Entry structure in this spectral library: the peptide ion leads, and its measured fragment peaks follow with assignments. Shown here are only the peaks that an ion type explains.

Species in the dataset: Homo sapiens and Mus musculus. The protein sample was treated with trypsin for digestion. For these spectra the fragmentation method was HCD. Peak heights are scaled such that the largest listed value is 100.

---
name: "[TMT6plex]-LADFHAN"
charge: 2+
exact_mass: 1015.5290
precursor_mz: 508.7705
peaks:
  110.071: 70  # imm(H)
  120.080: 6  # imm(F)
  133.060: 4  # y1
  181.108: 2  # internal HA-CO
  187.071: 5  # y2-NH3
  204.097: 4  # y2
  209.103: 7  # internal HA
  230.170: 18  # intact tag
  257.139: 3  # internal FH-CO
  285.134: 11  # internal FH
  315.259: 4  # a1
  324.130: 2  # y3-NH3
  341.156: 4  # y3
  343.254: 7  # b1
  356.171: 4  # internal FHA
  407.226: 14  # b5++
  414.291: 5  # b2
  442.746: 3  # b6++
  488.228: 3  # y4
  500.259: 3  # parent-NH3++
  529.317: 100  # b3
  648.389: 12  # a4
  676.384: 78  # b4
  785.448: 2  # a5
  813.436: 1  # b5
Posterior probability: 98%

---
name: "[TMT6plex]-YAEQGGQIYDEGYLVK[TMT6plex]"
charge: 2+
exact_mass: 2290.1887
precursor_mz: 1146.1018
peaks:
  136.075: 7  # imm(Y)
  230.170: 100  # intact tag
  243.109: 5  # internal QGG
  245.076: 4  # internal DE
  279.097: 4  # internal YD
  302.099: 3  # internal DEG
  365.239: 17  # a1
  371.167: 4  # internal QGGQ
  376.220: 3  # internal YLV
  376.275: 76  # y1
  393.234: 36  # b1
  436.276: 13  # a2
  464.271: 27  # b2
  465.159: 4  # internal YDEG
  475.344: 35  # y2
  565.316: 10  # a3
  588.428: 17  # y3
  593.313: 37  # b3
  693.373: 11  # a4
  721.370: 26  # b4
  751.491: 5  # y4
  778.396: 12  # b5
  808.510: 12  # y5
  835.411: 13  # b6
  919.544: 4  # y6-H2O
  935.473: 13  # a7
  937.552: 16  # y6
  963.472: 39  # b7
  1052.579: 8  # y7
  1076.555: 21  # b8
  1215.651: 9  # y8
  1216.649: 13  # y8 isotope
  1354.655: 10  # b10
Posterior probability: 99%

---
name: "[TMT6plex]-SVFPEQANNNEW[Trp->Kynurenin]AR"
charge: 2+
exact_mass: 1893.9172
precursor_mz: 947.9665
peaks:
  175.119: 27  # y1
  227.103: 9  # internal PE
  229.093: 5  # internal NN
  230.170: 89  # intact tag
  246.156: 9  # y2
  289.207: 25  # a1
  317.202: 100  # b1
  355.162: 16  # internal PEQ
  388.276: 51  # a2
  398.260: 10  # b2-H2O
  416.271: 94  # b2
  419.204: 37  # y3-NH3
  426.197: 7  # internal PEQA
  436.231: 19  # y3
  535.344: 34  # a3
  563.339: 71  # b3
  565.273: 6  # y4
  662.287: 8  # y5-NH3
  679.314: 8  # y5
  776.330: 7  # y6-NH3
  789.434: 14  # b5
  793.359: 7  # y6
  890.375: 7  # y7-NH3
  907.404: 9  # y7
  917.492: 12  # b6
  978.433: 12  # y8
  988.529: 8  # b7
  1089.469: 6  # y9-NH3
  1106.497: 20  # y9
  1235.542: 8  # y10
  1315.562: 13  # y11-NH3
  1332.590: 78  # y11
  1479.659: 27  # y12
  1578.720: 11  # y13
Posterior probability: 90%